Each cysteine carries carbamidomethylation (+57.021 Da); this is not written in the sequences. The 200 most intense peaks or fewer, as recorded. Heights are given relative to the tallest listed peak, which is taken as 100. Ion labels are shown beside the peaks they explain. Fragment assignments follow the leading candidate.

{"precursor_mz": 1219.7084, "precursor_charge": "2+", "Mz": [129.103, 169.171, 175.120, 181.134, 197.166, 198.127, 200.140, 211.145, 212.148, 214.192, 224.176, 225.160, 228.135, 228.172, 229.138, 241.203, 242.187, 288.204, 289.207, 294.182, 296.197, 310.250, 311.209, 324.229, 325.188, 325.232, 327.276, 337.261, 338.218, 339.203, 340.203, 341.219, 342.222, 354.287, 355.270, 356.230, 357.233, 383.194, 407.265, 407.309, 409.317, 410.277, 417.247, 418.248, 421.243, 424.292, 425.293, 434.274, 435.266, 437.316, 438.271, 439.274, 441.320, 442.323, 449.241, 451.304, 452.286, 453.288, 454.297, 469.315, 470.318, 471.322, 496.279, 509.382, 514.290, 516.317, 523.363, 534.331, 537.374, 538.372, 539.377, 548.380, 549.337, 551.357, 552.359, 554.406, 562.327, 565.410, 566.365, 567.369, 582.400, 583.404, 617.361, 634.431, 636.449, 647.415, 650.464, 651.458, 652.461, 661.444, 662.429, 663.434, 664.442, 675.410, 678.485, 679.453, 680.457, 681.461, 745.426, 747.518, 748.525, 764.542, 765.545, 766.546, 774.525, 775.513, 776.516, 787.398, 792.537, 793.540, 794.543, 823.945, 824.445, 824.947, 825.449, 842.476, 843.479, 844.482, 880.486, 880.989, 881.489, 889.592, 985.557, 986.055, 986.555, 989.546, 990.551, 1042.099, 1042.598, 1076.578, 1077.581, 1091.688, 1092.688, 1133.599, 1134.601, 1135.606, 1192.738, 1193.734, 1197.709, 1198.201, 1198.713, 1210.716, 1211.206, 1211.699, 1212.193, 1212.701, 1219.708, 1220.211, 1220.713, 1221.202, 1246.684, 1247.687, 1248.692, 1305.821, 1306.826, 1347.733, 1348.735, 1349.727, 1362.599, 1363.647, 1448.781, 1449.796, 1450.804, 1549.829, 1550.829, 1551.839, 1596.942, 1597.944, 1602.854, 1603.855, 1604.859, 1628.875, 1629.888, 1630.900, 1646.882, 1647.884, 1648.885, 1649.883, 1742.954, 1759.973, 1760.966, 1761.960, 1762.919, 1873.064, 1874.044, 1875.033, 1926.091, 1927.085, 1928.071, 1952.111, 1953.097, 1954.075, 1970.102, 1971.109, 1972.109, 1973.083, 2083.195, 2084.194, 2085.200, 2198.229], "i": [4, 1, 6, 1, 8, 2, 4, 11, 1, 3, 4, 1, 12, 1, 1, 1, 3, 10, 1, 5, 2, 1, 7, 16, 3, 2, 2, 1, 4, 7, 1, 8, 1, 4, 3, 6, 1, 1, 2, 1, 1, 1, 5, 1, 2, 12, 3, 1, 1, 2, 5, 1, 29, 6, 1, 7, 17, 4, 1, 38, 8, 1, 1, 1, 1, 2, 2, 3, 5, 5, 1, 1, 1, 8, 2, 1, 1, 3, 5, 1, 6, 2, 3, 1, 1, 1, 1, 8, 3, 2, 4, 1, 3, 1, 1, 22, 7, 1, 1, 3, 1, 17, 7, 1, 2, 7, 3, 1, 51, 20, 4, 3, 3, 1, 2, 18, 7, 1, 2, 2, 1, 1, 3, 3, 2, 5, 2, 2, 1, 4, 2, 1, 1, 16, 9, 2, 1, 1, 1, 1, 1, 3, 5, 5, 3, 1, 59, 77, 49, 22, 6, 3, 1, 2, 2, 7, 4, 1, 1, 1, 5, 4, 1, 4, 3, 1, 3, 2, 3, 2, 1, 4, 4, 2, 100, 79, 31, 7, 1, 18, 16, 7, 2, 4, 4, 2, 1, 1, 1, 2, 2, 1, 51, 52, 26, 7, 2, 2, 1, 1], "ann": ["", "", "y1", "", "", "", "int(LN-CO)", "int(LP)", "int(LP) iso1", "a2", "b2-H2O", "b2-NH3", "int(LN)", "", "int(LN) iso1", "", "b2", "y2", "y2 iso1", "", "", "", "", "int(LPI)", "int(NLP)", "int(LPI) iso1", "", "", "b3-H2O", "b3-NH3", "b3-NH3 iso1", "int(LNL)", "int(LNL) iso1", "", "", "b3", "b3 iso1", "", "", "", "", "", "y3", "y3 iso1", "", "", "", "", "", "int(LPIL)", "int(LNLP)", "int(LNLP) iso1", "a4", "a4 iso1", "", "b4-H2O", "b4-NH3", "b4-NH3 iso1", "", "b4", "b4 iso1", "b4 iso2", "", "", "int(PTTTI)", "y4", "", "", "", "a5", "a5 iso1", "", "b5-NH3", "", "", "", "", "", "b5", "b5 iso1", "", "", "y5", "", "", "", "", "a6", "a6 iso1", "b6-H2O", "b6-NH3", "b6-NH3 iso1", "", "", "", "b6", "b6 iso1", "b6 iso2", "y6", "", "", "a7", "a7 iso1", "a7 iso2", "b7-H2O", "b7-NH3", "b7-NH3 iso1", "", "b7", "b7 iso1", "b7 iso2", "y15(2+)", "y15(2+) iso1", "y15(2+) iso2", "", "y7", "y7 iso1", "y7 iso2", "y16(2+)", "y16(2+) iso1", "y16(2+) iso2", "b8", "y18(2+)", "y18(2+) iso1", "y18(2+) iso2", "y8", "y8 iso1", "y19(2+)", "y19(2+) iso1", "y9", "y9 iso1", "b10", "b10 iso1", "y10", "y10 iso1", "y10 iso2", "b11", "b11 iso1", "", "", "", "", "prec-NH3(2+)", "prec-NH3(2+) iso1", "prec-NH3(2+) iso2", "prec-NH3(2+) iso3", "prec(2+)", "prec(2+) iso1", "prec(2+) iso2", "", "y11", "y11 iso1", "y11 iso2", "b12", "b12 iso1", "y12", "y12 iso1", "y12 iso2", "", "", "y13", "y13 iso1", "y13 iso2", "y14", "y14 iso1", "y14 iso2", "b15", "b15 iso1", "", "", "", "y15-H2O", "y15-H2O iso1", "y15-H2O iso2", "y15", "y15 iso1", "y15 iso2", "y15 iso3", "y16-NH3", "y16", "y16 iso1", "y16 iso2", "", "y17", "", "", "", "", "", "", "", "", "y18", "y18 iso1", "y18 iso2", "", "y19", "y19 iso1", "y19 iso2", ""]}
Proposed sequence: KLNLPILPTTTIGSFPQTVELR
Assignment confidence: confident
Monoisotopic mass: 2437.3944 Da | Precursor mass error: +3.2 ppm | Intensity explained: 86% | Backbone bonds with an ion: 20 of 21 | Measured neutral mass: 2437.402 Da

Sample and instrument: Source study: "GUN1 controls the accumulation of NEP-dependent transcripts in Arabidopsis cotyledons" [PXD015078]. The sample material stems from Arabidopsis thaliana. The peptides result from digestion with trypsin. Instrument: Q Exactive.